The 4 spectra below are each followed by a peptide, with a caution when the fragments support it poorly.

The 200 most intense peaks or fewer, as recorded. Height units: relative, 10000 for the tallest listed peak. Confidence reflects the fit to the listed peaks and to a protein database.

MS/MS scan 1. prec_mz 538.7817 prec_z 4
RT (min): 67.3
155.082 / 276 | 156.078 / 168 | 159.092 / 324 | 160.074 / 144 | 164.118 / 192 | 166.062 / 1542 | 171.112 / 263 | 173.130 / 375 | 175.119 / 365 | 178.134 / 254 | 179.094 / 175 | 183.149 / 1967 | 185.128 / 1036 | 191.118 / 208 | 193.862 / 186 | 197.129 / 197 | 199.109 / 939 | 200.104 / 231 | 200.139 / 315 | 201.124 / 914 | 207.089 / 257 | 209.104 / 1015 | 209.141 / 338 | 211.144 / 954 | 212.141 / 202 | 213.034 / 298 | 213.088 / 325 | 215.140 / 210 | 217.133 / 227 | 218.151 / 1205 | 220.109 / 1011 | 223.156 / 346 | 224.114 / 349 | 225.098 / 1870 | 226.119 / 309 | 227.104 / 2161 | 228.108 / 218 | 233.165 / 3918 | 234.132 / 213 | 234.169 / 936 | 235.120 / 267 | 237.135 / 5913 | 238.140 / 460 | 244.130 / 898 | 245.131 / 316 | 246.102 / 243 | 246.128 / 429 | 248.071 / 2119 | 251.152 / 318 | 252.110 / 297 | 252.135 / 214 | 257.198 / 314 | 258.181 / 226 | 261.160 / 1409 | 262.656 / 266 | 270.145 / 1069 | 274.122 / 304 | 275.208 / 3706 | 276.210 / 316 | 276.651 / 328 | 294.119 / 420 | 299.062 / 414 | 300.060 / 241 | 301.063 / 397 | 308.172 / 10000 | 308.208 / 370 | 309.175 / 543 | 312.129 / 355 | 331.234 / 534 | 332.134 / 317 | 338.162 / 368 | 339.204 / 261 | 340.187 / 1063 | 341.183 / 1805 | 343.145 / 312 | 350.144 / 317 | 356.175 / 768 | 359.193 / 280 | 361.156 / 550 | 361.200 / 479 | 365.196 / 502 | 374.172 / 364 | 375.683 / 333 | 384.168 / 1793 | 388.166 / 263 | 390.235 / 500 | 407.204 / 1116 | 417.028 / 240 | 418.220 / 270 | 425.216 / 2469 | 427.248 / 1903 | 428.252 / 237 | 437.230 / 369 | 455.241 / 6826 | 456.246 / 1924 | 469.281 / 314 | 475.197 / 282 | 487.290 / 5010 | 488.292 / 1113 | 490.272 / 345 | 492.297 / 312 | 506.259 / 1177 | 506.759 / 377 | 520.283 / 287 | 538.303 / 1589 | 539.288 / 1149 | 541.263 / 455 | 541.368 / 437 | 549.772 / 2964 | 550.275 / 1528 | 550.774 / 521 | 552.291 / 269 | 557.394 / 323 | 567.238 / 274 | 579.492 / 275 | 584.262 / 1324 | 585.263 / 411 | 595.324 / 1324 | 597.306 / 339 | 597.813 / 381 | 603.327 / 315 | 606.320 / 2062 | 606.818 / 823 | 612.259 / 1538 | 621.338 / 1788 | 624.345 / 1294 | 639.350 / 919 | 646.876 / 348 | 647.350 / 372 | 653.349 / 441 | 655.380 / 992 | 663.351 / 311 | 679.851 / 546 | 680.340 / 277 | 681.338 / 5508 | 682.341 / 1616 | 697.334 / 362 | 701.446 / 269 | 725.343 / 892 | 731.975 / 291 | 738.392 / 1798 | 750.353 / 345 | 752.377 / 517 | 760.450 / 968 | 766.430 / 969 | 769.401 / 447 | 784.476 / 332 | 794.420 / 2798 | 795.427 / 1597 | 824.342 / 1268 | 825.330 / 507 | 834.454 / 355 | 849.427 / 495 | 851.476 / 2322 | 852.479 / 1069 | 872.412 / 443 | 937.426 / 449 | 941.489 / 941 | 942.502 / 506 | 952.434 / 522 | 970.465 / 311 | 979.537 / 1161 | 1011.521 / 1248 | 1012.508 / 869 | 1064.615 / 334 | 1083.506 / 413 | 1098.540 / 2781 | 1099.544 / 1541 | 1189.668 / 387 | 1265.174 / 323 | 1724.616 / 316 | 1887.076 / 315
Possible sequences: {"VHAFPELFLSC(cam)LNHPDKK": "secure, 99%"}
Precursor error: +1.9 ppm; Share of listed intensity explained: 64%; Cleavages seen: 15 of 17; Protein's organism: Homo sapiens
Matched peaks: internal-LS-CO = 173.130, internal-PE-CO = 199.109, internal-LS = 201.124, internal-HA = 209.104, a2 = 209.141, internal-PD = 213.088, internal-FP-CO = 217.133, internal-NH-CO = 224.114, internal-PE = 227.104, internal-PE 13C = 228.108, internal-LF-CO = 233.165, internal-LF-CO 13C = 234.169, internal-HP = 235.120, b2 = 237.135, b2 13C = 238.140, internal-DK = 244.130, internal-FP = 245.131, internal-C(cam)L-CO = 246.128, internal-SC(cam) = 248.071, internal-NH = 252.110, y2-H2O = 257.198, y2-NH3 = 258.181, internal-LF = 261.160, internal-C(cam)L = 274.122, y2 = 275.208, y2 13C = 276.210, b5++ = 276.651, b3 = 308.172, b3 13C = 309.175, internal-PEL = 340.187, internal-PDK = 341.183, internal-LSC(cam)-H2O = 343.145, internal-HPD = 350.144, internal-HAF = 356.175, internal-LSC(cam) = 361.156, internal-LNH = 365.196, internal-FPE = 374.172, internal-C(cam)LN = 388.166, y3 = 390.235, a4 = 427.248, a4 13C = 428.252, b4-H2O = 437.230, b4 = 455.241, b4 13C = 456.246, y4-H2O = 469.281, internal-SC(cam)LN = 475.197, y4 = 487.290, y4 13C = 488.292, y8++ = 506.259, y8++ 13C = 506.759, y9-NH3++ = 541.263, y9++ = 549.772, y9++ 13C = 550.275, y9++ 13C2 = 550.774, b5 = 552.291, y10-H2O++ = 597.306, y10-H2O++ 13C = 597.813, y10++ = 606.320, y10++ 13C = 606.818, y5 = 624.345, y11++ = 679.851, b6 = 681.338, b6 13C = 682.341, y6 = 738.392, a7 = 766.430, b7 = 794.420, b7 13C = 795.427, y7-NH3 = 834.454, y7 = 851.476, y7 13C = 852.479, b8 = 941.489, y9 = 1098.540, y9 13C = 1099.544

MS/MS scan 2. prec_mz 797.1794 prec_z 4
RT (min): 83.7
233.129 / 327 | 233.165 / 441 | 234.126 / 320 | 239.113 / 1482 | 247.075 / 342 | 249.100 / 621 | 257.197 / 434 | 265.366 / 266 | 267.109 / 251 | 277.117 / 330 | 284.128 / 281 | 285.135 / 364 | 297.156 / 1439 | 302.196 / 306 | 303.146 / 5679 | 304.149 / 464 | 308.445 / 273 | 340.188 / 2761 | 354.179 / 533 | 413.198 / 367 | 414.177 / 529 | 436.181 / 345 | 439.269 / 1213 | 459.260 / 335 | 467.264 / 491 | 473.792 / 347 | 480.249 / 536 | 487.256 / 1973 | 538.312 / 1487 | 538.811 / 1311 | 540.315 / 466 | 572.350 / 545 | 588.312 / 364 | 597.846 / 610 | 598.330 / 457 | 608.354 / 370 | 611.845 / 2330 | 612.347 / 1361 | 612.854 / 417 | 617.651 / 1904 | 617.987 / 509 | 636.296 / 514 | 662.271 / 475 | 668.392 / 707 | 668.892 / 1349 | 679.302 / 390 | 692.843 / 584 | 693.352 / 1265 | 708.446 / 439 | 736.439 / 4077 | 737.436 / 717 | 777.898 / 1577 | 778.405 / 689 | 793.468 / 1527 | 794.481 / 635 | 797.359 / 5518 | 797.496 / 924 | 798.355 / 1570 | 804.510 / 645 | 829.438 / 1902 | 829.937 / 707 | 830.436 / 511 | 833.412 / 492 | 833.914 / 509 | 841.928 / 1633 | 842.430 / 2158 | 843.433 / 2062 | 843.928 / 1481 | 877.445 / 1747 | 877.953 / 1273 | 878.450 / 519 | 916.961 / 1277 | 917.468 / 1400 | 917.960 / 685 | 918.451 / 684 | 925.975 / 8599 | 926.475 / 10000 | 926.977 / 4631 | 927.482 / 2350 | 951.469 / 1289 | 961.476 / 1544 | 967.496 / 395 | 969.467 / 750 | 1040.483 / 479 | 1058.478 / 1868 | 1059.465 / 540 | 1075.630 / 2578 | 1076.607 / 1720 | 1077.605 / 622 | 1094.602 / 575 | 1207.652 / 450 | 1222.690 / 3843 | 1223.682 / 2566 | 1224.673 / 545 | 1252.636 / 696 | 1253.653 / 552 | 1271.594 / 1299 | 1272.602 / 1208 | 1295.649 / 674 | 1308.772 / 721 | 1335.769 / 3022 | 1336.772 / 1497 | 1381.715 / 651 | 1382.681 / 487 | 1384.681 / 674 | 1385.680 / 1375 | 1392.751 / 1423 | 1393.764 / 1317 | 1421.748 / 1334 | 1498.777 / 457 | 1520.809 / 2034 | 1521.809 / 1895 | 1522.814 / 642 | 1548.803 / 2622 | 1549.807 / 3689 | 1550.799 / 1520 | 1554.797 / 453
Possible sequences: {"KKGPEPVPLEFIPAQGLLGRPGELC(cam)AQHF": "secure, 99%"}
Precursor error: +0.9 ppm; Share of listed intensity explained: 59%; Cleavages seen: 15 of 28; Protein's organism: Homo sapiens
Matched peaks: b2 = 257.197, internal-EF = 277.117, y2-H2O = 285.135, internal-PAQ = 297.156, y2 = 303.146, y2 13C = 304.149, internal-PLE = 340.188, internal-PAQG = 354.179, y3-NH3 = 414.177, internal-PAQGL = 467.264, b9++ = 473.792, internal-PLEF = 487.256, b10++ = 538.312, b10++ 13C = 538.811, b5 = 540.315, b11++ = 611.845, b11++ 13C = 612.347, b11++ 13C2 = 612.854, y17+++ = 617.651, y17+++ 13C = 617.987, y11++ = 636.296, y5 = 662.271, b12++ = 668.392, y12++ = 692.843, a7 = 708.446, b7 = 736.439, b7 13C = 737.436, y14++ = 777.898, y14++ 13C = 778.405, y15-NH3++ = 833.412, y15-NH3++ 13C = 833.914, y15++ = 841.928, y15++ 13C = 842.430, y16++ = 877.445, y16++ 13C = 877.953, y16++ 13C2 = 878.450, y17-H2O++ = 916.961, y17-H2O++ 13C = 917.468, y17++ = 925.975, y17++ 13C = 926.475, y17++ 13C2 = 926.977, y17++ 13C3 = 927.482, y9-H2O = 1040.483, y9 = 1058.478, b10 = 1075.630, b11 = 1222.690, y11 = 1271.594, y11 13C = 1272.602, b12 = 1335.769, b12 13C = 1336.772, y12 = 1384.681, y28-NH3++ = 1520.809, y14 = 1554.797

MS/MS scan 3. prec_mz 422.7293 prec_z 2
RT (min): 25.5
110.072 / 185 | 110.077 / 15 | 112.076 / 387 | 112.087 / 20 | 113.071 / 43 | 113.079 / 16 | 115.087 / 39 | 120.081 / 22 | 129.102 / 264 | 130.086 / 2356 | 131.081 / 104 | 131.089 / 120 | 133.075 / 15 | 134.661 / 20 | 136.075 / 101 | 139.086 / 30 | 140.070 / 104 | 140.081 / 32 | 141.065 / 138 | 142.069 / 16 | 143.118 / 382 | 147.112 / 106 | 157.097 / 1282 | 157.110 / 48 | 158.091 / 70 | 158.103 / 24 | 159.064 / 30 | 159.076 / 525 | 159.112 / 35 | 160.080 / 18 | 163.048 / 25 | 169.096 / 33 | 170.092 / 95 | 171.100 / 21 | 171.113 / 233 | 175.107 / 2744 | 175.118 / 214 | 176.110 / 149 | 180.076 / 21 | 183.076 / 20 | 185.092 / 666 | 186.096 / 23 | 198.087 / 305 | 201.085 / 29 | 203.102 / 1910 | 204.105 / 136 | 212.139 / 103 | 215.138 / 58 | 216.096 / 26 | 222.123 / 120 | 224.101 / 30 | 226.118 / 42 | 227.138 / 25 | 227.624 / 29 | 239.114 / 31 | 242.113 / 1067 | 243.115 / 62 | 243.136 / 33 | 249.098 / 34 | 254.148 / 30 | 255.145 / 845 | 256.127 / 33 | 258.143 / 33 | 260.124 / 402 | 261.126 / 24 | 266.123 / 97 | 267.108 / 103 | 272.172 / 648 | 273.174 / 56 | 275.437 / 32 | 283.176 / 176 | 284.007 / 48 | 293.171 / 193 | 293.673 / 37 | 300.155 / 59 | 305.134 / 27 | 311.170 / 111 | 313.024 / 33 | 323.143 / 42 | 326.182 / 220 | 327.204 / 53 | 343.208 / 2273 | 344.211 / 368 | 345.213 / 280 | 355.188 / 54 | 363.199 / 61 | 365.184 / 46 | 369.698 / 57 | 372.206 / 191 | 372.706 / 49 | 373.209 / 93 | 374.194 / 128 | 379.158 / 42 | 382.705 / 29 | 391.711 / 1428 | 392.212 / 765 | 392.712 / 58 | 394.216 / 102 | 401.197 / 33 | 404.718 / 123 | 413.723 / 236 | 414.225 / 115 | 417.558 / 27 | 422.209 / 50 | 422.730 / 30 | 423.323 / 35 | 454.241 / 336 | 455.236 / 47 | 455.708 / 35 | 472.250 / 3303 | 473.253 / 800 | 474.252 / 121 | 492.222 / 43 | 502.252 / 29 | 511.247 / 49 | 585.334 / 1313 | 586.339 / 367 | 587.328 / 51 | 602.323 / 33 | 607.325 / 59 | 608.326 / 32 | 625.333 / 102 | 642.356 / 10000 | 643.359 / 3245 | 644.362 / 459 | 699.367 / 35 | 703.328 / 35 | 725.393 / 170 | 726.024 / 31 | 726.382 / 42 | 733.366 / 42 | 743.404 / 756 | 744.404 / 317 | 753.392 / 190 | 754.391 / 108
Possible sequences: {"TTGLEAPR": "secure, 99%"}
Precursor error: -1.2 ppm; Share of listed intensity explained: 76%; Cleavages seen: 7 of 7; Protein's organism: Homo sapiens
Matched peaks: R-NH3 immonium = 112.087, internal-TG-CO = 131.081, internal-TG-H2O = 141.065, internal-TG-H2O 13C = 142.069, internal-GL-CO = 143.118, y1-H2O = 157.110, y1-NH3 = 158.091, internal-TG = 159.076, internal-TG 13C = 160.080, internal-AP = 169.096, internal-GL = 171.113, a2 = 175.107, y1 = 175.118, a2 13C = 176.110, internal-EA-H2O = 183.076, b2-H2O = 185.092, b2-H2O 13C = 186.096, internal-EA = 201.085, b2 = 203.102, b2 13C = 204.105, y4-H2O++ = 227.624, b3-H2O = 242.113, b3-H2O 13C = 243.115, y2-NH3 = 255.145, b3 = 260.124, b3 13C = 261.126, y2 = 272.172, y2 13C = 273.174, y5++ = 293.171, y5++ 13C = 293.673, internal-GLE = 300.155, y3-NH3 = 326.182, y3 = 343.208, y3 13C = 344.211, y7-H2O++ = 363.199, y7++ = 372.206, y7++ 13C = 372.706, precursor-H2O++ = 413.723, precursor-H2O++ 13C = 414.225, precursor++ = 422.730, y4-H2O = 454.241, y4 = 472.250, y4 13C = 473.253, a5 = 474.252, b5 = 502.252, y5 = 585.334, y5 13C = 586.339, y6-NH3 = 625.333, y6 = 642.356, y6 13C = 643.359, y6 13C2 = 644.362, y7-H2O = 725.393, y7-NH3 = 726.382, y7 = 743.404, y7 13C = 744.404

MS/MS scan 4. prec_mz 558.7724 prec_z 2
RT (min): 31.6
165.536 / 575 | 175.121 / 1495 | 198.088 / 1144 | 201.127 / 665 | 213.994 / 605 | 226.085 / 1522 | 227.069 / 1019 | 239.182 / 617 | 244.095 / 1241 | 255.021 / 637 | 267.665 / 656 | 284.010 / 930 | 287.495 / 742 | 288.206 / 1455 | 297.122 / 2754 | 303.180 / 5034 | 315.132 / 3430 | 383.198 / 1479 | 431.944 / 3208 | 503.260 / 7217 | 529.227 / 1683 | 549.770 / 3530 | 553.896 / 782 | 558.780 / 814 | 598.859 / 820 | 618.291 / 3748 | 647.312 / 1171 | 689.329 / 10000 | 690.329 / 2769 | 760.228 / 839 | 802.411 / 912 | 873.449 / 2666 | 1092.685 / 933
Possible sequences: {"Q(deam)NAIADAEQR": "favoured, 75%", "QN(deam)AIADAEQR": "outside chance, 20%"}
These differ only in where the modification sits.
Protein's organism: Homo sapiens
Matched peaks (top candidate): y1 = 175.121, b2-H2O = 226.085, b2-NH3 = 227.069, b2 = 244.095, b3-H2O = 297.122, y2 = 303.180, b3 = 315.132, y4 = 503.260, precursor-H2O++ = 549.770, y5 = 618.291, y6 = 689.329, y6 13C = 690.329, y7 = 802.411, y8 = 873.449

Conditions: Sample species: Homo sapiens. Fragmentation used: HCD.